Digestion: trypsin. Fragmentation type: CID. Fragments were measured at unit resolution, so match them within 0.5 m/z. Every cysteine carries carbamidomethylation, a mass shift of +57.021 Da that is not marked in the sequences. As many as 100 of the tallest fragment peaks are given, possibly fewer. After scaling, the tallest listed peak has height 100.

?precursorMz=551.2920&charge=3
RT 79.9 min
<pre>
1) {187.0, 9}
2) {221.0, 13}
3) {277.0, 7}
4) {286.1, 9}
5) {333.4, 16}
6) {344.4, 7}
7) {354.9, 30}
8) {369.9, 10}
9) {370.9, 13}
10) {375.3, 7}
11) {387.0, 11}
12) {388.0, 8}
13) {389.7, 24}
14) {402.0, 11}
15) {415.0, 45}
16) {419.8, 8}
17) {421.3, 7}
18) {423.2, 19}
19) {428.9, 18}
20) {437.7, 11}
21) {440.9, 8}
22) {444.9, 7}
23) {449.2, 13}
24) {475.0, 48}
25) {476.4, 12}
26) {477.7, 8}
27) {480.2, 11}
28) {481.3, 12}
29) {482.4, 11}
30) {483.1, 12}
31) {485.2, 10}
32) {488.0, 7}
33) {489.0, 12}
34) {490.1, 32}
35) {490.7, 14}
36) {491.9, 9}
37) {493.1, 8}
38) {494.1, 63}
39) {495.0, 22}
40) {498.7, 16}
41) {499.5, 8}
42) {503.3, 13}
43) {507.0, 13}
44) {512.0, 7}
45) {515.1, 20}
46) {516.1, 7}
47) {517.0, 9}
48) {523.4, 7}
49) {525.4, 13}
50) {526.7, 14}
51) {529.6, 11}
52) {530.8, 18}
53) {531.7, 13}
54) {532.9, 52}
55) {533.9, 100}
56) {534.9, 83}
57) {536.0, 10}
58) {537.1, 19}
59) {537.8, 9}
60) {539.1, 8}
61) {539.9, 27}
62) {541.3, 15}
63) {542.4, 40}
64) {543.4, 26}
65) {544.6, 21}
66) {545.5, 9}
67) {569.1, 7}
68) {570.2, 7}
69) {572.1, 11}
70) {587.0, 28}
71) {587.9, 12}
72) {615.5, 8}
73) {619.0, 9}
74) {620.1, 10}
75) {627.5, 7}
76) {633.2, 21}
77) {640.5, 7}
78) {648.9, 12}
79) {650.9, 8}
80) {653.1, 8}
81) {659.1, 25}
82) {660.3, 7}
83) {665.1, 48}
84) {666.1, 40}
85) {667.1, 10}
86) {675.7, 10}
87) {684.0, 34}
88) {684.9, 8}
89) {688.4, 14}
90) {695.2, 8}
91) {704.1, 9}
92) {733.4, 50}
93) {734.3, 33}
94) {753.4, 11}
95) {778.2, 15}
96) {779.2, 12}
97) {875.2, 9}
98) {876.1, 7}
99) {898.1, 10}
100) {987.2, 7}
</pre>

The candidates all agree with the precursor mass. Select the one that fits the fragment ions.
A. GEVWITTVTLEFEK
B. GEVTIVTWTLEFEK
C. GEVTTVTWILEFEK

Answer: C
Ion matches (b and y): 10 for A, 12 for B and 18 for C.

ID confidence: 0.99
Matched peaks: b2 = 187.0, b3 = 286.1, b7^2 = 344.4, b4 = 387.0, y3 = 423.2, b8^2 = 437.7, b5 = 488.0, b9^2 = 494.1, y8^2 = 532.9, b6-H2O = 569.1, b6 = 587.0, b6+i = 587.9, b11^2 = 615.5, y10^2 = 633.2, y5 = 665.1, y11^2 = 684.0, y12^2 = 733.4, b13^2 = 753.4, y6 = 778.2, b9 = 987.2